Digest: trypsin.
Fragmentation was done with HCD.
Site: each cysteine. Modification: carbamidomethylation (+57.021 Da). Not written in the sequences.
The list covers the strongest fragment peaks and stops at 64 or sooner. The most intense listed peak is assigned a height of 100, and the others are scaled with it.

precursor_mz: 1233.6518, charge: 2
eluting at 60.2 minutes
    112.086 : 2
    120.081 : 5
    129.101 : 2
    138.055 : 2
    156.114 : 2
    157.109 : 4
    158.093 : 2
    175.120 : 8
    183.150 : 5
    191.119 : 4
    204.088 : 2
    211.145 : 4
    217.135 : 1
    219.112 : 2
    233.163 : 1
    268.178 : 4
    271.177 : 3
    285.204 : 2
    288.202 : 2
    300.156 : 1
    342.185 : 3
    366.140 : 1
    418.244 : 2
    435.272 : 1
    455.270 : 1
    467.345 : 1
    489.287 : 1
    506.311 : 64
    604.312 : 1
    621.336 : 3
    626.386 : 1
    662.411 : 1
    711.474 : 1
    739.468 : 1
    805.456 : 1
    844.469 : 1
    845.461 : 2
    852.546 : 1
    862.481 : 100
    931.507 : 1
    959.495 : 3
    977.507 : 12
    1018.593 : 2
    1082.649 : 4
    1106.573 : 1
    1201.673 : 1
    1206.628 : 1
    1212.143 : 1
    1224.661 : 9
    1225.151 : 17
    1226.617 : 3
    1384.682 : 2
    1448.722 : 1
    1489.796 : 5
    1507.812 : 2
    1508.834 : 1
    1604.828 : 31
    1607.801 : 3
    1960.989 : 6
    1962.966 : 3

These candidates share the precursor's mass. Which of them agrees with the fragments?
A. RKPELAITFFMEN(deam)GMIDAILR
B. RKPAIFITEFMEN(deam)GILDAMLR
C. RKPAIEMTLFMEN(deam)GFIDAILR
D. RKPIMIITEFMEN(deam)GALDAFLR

Answer: D

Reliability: 0.99
Fragment assignments: {"112.086": "immonium R-NH3", "120.081": "immonium F", "157.109": "y1-H2O", "158.093": "y1-NH3", "175.120": "y1", "183.150": "internal PI-CO", "191.119": "internal AF-CO", "211.145": "internal PI", "219.112": "internal AF", "268.178": "b2-NH3", "271.177": "y2-NH3", "285.204": "b2", "288.202": "y2", "300.156": "internal ALD", "342.185": "internal PIM", "418.244": "y3-NH3", "435.272": "y3", "455.270": "internal PIMI", "489.287": "y4-NH3", "506.311": "y4", "604.312": "y5-NH3", "621.336": "y5", "626.386": "b5", "711.474": "a6", "739.468": "b6", "805.456": "y7", "844.469": "y8-H2O", "845.461": "y8-NH3", "852.546": "b7", "862.481": "y8", "959.495": "y9-H2O", "977.507": "y9", "1082.649": "b9", "1224.661": "p-H2O++", "1225.151": "p-NH3++", "1384.682": "y12", "1489.796": "b12", "1604.828": "b13", "1960.989": "b17"}